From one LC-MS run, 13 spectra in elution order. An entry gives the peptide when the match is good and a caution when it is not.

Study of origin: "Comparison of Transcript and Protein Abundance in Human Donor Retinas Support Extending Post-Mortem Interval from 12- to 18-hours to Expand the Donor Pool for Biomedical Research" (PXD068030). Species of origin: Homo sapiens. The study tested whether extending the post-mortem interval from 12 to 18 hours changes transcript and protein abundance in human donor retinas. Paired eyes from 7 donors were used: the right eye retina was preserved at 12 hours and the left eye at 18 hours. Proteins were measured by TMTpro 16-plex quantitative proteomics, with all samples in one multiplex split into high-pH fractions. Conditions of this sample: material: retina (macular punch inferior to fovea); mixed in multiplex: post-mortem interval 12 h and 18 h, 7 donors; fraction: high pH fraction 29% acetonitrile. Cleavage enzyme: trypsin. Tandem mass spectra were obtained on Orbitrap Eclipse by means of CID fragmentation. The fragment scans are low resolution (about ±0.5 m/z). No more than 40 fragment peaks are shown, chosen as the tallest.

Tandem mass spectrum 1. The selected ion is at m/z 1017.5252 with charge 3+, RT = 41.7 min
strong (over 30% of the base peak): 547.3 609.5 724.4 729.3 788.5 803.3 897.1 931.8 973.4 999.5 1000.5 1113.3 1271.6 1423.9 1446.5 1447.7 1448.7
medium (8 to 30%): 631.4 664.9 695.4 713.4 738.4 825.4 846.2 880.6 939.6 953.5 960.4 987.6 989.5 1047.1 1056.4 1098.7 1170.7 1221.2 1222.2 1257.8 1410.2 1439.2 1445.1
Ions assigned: 609.5 y(3) | 664.9 b(7)++ | 724.4 y(4) | 729.3 b(8)++ | 803.3 b(9)++ | 825.4 y(5) | 846.2 b(10)++ | 897.1 b(11)++ | 939.6 y(16)++ or y(6) | 1047.1 b(15)-H2O++ | 1056.4 b(15)++ | 1113.3 b(16)++ | 1170.7 y(9) | 1221.2 b(18)++ | 1257.8 y(10) | 1271.6 b(19)++
Peptide matches:
1. (tmtpro)-TK(tmtpro)SC(cam)SGVEFSTSGSSNTDTGK(tmtpro) selected as M+1 (prob. 0.99)
Molecular formula: C108[13C]21H212N28[15N]6O47S
From protein: Non-selective voltage-gated ion channel VDAC2 (VDAC2, P45880)
Position in protein: 44-64
Order taken from the database: T1-V7, G13-S15, G20-K21

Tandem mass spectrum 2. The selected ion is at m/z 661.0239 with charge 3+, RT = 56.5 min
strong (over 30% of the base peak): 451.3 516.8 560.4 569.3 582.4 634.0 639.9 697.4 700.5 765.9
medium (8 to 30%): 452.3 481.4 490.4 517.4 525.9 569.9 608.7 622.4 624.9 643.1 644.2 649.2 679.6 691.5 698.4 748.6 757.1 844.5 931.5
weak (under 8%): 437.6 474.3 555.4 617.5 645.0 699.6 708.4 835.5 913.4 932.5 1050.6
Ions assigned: 451.3 y(1) | 452.3 y(1) isotope | 481.4 b(8)-H2O++ | 490.4 b(8)++ | 516.8 b(9)-H2O++ | 525.9 b(9)++ | 560.4 b(3) | 569.3 b(10)++ | 582.4 y(2) | 617.5 y(9)++ | 634.0 b(11)-H2O++ | 643.1 b(11)++ | 691.5 b(12)-H2O++ | 697.4 y(3) | 698.4 y(3) isotope | 700.5 b(12)++ | 748.6 b(5) | 757.1 b(13)-H2O++ | 765.9 b(13)++ | 835.5 b(6) | 844.5 y(4) | 913.4 y(5)-H2O | 931.5 y(5) | 932.5 y(5) isotope | 1050.6 b(9)
Peptide matches:
1. (tmtpro)-ALATSSGSASFDMK(tmtpro) (prob. 0.99)
Molecular formula: C73[13C]14H143N17[15N]4O28S
From protein: Pseudouridine-5'-phosphatase (PUDP, Q08623)
Position in protein: 110-123
Order taken from the database: A1-A3, T4-S5, G7-S8

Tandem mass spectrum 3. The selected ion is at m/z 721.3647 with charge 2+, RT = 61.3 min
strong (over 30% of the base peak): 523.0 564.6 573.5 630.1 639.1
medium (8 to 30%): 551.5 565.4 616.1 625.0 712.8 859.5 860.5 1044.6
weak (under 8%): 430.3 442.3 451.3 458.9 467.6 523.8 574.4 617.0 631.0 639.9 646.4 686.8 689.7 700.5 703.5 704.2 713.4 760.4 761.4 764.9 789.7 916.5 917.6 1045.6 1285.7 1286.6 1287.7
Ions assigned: 442.3 b(1) | 523.0 b(7)++ | 564.6 b(8)-H2O++ | 573.5 b(8)++ | 639.1 b(9)++ | 646.4 b(3) | 760.4 b(4) | 761.4 b(4) isotope | 859.5 b(5) | 916.5 b(6) | 1044.6 b(7) | 1045.6 b(7) isotope
Peptide matches:
1. (tmtpro)-HGFNVGQTMF (prob. 0.99)
Molecular formula: C59[13C]7H97N15[15N]2O17S
Order taken from the database: G2-F3

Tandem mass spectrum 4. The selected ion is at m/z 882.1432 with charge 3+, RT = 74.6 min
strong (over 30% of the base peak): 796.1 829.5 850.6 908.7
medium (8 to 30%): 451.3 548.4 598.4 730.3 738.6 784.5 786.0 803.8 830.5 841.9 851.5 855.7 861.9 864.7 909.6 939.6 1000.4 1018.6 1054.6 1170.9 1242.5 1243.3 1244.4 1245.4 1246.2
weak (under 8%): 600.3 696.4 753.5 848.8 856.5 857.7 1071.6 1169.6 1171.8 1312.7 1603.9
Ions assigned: 738.6 y(10)++ | 753.5 b(4) | 796.1 y(11)++ | 829.5 y(7) | 830.5 y(7) isotope | 841.9 b(9)-H2O++ | 850.6 b(9)++ | 908.7 b(10)++ | 939.6 b(5) | 1054.6 b(6) | 1169.6 b(7)
Peptide matches:
1. (tmtpro)-TSIFWN(deam)DVK(tmtpro)DPVSIEER (prob. 0.90)
Molecular formula: C107[13C]14H188N24[15N]4O37
From protein: Eukaryotic translation initiation factor 3 subunit B (EIF3B, P55884)
Position in protein: 316-332
Order taken from the database: T1-F4, V8-K9, P11-R17

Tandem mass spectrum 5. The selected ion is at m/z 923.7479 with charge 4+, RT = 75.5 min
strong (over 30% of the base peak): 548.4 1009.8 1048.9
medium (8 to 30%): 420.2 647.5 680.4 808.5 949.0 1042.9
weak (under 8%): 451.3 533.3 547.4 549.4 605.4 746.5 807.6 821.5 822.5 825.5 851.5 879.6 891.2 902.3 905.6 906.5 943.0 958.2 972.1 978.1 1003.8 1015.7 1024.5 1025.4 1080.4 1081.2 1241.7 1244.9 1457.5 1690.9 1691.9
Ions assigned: 451.3 y(1) | 548.4 y(2) | 549.4 y(2) isotope | 647.5 y(3) | 807.6 b(11)++ | 808.5 b(2) | 958.2 b(13)++ | 1244.9 b(19)++
Peptide matches:
1. (tmtpro)-K(tmtpro)AEGSTGTSSVDWSSADNVLDGASLVPK(tmtpro) selected as M+1 (prob. 0.90)
Molecular formula: C141[13C]21H263N35[15N]6O55
From protein: Oxysterol-binding protein 2 (OSBP2, Q969R2)
Position in protein: 475-502
Order taken from the database: K1-A2, E3-V11, D12-W13, S14-V19, L20-L25

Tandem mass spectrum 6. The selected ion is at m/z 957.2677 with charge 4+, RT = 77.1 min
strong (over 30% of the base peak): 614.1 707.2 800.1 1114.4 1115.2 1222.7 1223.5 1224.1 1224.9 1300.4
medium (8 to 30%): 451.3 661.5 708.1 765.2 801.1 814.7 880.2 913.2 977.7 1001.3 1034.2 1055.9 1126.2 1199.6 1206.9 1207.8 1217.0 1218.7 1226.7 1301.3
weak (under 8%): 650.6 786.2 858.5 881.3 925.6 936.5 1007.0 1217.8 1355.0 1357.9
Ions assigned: 451.3 y(1) | 614.1 b(5)++ | 650.6 y(8)++ | 661.5 y(3) | 707.2 b(7)++ or y(9)++ | 765.2 y(10)++ | 786.2 y(17)+++ | 800.1 b(9)++ | 814.7 y(11)++ | 880.2 y(12)++ | 913.2 b(11)++ | 977.7 b(12)++ | 1001.3 y(14)++ | 1034.2 b(13)++ | 1055.9 b(22)+++ | 1114.4 y(16)++ | 1206.9 b(16)++ or y(18)++ | 1226.7 b(5) | 1300.4 y(20)++ | 1357.9 y(21)++
Peptide matches:
1. (tmtpro)-K(tmtpro)LNFN(deam)GEGEPEELMVDNWRPAQPLK(tmtpro) selected as M+1 (prob. 0.80)
2. (tmtpro)-K(tmtpro)LN(deam)FNGEGEPEELMVDNWRPAQPLK(tmtpro) selected as M+1 (prob. 0.05)
From protein: Carbonic anhydrase 2 (CA2, P00918)
Position in protein: 227-251

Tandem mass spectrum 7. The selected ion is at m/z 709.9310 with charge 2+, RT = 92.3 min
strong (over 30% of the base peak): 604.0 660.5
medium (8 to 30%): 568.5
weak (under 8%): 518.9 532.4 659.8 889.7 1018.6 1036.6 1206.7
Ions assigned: 1018.6 b(7)
Peptide matches:
1. (tmtpro)-AAEIITDLLR (prob. 0.55)
2. anything else (prob. 0.45)

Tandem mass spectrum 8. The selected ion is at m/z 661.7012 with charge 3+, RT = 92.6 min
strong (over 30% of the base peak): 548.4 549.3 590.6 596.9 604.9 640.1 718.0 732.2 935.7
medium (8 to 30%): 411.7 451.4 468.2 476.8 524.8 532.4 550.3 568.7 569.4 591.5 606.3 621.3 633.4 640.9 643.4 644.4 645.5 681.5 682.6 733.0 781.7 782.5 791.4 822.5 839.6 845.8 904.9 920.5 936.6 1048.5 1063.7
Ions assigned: 524.8 y(8)++ | 532.4 b(6)++ | 549.3 y(4) | 550.3 y(4) isotope | 596.9 b(7)++ | 718.0 b(9)++ | 791.4 y(6) | 822.5 b(4) | 920.5 y(7) | 935.7 b(5) | 936.6 b(5) isotope | 1048.5 y(8) | 1063.7 b(6)
Peptide matches:
1. (tmtpro)-LLQYIQEEIPNYR (prob. 0.90)
Molecular formula: C85[13C]7H144N20[15N]2O26
From protein: Phosphoribosyl pyrophosphate synthase-associated protein 1 (PRPSAP1, Q14558)
Position in protein: 157-169
Order taken from the database: L1-Y4, E8-I9, P10-R13

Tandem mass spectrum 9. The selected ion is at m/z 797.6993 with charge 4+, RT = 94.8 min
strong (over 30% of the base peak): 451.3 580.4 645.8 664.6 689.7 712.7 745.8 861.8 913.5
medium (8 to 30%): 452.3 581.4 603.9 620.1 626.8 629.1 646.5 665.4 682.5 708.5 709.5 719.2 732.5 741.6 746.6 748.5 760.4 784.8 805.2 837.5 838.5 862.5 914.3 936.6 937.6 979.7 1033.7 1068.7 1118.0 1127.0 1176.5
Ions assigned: 451.3 y(1) | 452.3 y(1) isotope | 580.4 y(2) | 581.4 y(2) isotope | 629.1 b(9)++ | 664.6 b(10)++ | 708.5 y(3) | 709.5 y(3) isotope | 748.5 b(12)++ | 805.2 b(13)++ | 837.5 y(4) | 838.5 y(4) isotope | 861.8 b(14)++ | 936.6 y(5) | 1033.7 b(18)++ | 1127.0 b(20)++ | 1176.5 b(21)++
Peptide matches:
1. (tmtpro)-AVDHIN(deam)STIAPALISSGLSVVEQEK(tmtpro) (prob. 0.85)
2. anything else (prob. 0.15)
Molecular formula: C128[13C]14H237N31[15N]4O46
From protein: Gamma-enolase (ENO2, P09104)
Position in protein: 65-89
Order taken from the database: A1-I9, P11-A12, S15-L18, S19-V20

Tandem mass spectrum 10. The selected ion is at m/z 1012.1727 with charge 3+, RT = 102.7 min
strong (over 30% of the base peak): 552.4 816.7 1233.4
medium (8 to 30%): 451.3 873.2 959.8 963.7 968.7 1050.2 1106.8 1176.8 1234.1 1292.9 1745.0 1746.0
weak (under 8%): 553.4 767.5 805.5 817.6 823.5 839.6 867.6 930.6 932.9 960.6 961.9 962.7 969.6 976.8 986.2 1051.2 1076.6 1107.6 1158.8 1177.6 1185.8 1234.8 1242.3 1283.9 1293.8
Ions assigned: 451.3 y(1) | 552.4 y(2) | 553.4 y(2) isotope | 805.5 y(5)-H2O | 823.5 y(5) | 867.6 b(12)++ | 932.9 b(13)++ | 959.8 b(14)-H2O++ or b(14)-NH3++ | 968.7 b(14)++ | 1050.2 b(15)++ | 1106.8 b(16)++ | 1176.8 b(18)-H2O++ | 1185.8 b(18)++ | 1233.4 b(19)-H2O++ | 1242.3 b(19)++ | 1292.9 b(20)++
Peptide matches:
1. (tmtpro)-TDFYDQC(cam)N(deam)DVGLMAYLGTITK(tmtpro) (prob. 0.45)
2. (tmtpro)-TDFYDQ(deam)C(cam)NDVGLMAYLGTITK(tmtpro) (prob. 0.05)
3. anything else (prob. 0.50)
The peaks do not settle the modification site.

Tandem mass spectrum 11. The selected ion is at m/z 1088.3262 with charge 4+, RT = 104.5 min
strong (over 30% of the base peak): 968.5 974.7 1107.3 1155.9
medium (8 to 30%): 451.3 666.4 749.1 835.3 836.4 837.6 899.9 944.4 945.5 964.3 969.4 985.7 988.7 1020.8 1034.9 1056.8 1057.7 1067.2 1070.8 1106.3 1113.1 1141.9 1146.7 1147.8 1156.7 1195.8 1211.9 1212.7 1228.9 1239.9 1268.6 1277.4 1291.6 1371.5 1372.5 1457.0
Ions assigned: 451.3 y(1) | 666.4 y(3) | 835.3 y(12)++ | 944.4 y(5) | 945.5 y(5) isotope | 964.3 y(14)++ | 985.7 b(15)++ | 1020.8 y(15)++ | 1057.7 y(6) | 1106.3 b(17)++ | 1146.7 b(18)-H2O++ | 1155.9 b(18)++ | 1195.8 b(8) | 1291.6 y(20)++ | 1371.5 y(21)++
Peptide matches:
1. (tmtpro)-IVYSSLDLDQGLC(cam)NSQLVLEEPSSIVQLDYSQK(tmtpro) selected as M+1 (prob. 0.85)
2. anything else (prob. 0.15)
Molecular formula: C179[13C]14H312N42[15N]4O64S
From protein: Tectonin beta-propeller repeat-containing protein 2 (TECPR2, O15040)
Position in protein: 151-183
Order taken from the database: I1-L8, D9-L12, N14-S15, Q16-L17, P22-Q27, D29-Y30, S31-Q32

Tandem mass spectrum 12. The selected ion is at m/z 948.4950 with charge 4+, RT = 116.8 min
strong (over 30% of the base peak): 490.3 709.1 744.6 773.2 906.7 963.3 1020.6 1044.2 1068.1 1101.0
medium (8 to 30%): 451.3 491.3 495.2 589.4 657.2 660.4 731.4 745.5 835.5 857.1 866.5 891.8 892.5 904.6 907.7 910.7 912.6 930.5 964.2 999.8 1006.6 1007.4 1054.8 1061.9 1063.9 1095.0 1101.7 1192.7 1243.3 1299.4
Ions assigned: 490.3 y(4) | 491.3 y(4) isotope | 495.2 b(5)++ | 589.4 y(5) | 660.4 y(6) | 709.1 b(9)++ | 731.4 y(7) | 744.6 b(10)++ | 773.2 b(11)++ | 857.1 b(13)++ | 906.7 b(14)++ | 963.3 b(15)++ | 1006.6 y(9) | 1192.7 y(11) | 1299.4 b(21)++
Peptide matches:
1. (tmtpro)-VHWVYQLGEAGPAVLSIDEDIGEQFAAVSLDR selected as M+2 (prob. 0.90)
Molecular formula: C165[13C]7H263N41[15N]2O53
From protein: Laminin subunit alpha-5 (LAMA5, O15230)
Position in protein: 2804-2835
Order taken from the database: V1-Y5, Q6-E9, P12-A13, S16-I21, G22-E23, Q24-F25, S29-R32

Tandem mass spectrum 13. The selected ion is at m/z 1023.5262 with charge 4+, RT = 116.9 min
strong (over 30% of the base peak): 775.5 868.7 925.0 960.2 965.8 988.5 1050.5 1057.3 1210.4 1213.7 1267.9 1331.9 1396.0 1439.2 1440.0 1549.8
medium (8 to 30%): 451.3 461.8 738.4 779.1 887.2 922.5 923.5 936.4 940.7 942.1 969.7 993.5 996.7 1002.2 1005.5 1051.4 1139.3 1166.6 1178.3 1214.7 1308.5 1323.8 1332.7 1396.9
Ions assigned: 451.3 y(1) | 461.8 y(5)++ or b(5)++ | 738.4 y(10)++ | 775.5 b(4) | 779.1 b(11)++ | 868.7 y(12)++ | 922.5 y(5) or b(5) | 960.2 y(22)+++ | 993.5 b(6) | 1050.5 b(7) | 1051.4 b(7) isotope | 1057.3 y(25)+++ | 1166.6 y(17)++ | 1178.3 b(18)++ | 1210.4 y(18)++ | 1213.7 b(8) | 1214.7 b(8) isotope | 1267.9 y(19)++ | 1308.5 b(20)++ | 1331.9 y(20)++ | 1396.0 y(21)++ | 1439.2 y(22)++
Peptide matches:
1. (tmtpro)-INDQFAGYSQQDSQELLLFLMDGLHEDLNK(tmtpro) selected as M+1 (prob. 0.98)
Molecular formula: C169[13C]14H283N41[15N]4O58S
From protein: Ubiquitin carboxyl-terminal hydrolase 8 (USP8, P40818)
Position in protein: 857-886
Order taken from the database: I1-Q4, Q14-L18, F19-L20, M21-N29